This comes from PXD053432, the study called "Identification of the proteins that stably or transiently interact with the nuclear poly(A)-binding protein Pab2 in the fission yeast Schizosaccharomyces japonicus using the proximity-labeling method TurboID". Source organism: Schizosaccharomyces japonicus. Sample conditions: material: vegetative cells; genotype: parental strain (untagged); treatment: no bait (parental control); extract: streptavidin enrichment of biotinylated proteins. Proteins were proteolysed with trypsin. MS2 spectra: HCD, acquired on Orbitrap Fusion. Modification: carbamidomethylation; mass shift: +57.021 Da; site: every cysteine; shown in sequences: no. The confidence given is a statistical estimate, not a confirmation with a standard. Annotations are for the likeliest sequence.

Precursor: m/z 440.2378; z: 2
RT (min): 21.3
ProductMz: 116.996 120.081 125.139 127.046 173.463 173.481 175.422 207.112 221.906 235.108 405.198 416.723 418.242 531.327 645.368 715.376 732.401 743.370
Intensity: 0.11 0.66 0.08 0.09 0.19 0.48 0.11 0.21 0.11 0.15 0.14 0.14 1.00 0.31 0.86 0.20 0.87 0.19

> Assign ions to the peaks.
418.242: y4
531.327: y5
645.368: y6
732.401: y7
235.108: b2
715.376: y7-NH3
207.112: a2
120.081: F immonium

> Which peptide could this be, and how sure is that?
FSNITAAR
Estimated confidence: 99%